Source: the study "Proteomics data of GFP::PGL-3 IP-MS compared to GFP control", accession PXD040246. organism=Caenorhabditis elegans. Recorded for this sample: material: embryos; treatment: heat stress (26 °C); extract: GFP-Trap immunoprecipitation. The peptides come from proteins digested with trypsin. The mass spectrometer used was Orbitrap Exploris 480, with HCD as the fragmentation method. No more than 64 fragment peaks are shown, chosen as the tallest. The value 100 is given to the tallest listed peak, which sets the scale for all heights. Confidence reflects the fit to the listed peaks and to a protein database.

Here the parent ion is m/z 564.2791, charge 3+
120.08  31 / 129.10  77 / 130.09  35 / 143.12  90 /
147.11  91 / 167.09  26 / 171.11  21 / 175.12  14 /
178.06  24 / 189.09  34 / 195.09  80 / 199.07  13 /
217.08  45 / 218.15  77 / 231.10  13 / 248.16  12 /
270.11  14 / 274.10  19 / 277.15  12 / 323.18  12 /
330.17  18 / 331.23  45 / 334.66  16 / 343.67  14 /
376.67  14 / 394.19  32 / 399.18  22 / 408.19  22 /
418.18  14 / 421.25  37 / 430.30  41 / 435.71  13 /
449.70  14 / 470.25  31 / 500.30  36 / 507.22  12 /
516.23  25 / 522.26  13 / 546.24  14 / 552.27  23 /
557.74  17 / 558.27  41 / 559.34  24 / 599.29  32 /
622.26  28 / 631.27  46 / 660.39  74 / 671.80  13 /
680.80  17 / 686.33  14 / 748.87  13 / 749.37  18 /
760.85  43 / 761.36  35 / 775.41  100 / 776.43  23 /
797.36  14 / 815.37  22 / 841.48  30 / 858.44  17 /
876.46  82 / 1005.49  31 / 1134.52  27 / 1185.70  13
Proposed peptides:
- GHKFESETDTEVIAK | secure, 99%
Elemental formula: C73H115N19O27 | Calculated monoisotopic mass: 1689.8210 Da | Mass error: -3.3 ppm | Explained intensity: 70% | Cleavages seen: 13 of 14 | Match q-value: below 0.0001
Fragment assignments: y7 (775.41) | y1 (147.11) | y8 (876.46) | b2 (195.09) | y2 (218.15) | y1-H2O (129.10) | y6 (660.39) | b11++ (631.27) | y3 (331.23) | int. ES (217.08) | precursor-H2O+++ (558.27) | y4 (430.30) | y1-NH3 (130.09) | int. ES-CO (189.09) | b5 (599.29) | y9 (1005.49) | b4 (470.25) | Imm-F (120.08) | b11-H2O++ (622.26) | a2 (167.09) | b9++ (516.23) | y5 (559.34) | b7-H2O++ (399.18) | b7 (815.37) | b7++ (408.19) | int. TEV (330.17) | y8-H2O (858.44) | b10-H2O++ (557.74) | b12++ (680.80) | b6-H2O++ (334.66) | b6 (686.33) | b7-H2O (797.36) | b8-H2O++ (449.70) | b6++ (343.67) | int. ES-H2O (199.07) | int. ET (231.10) | b12-H2O++ (671.80) | y13++ (748.87) | b9-H2O++ (507.22) | b3 (323.18)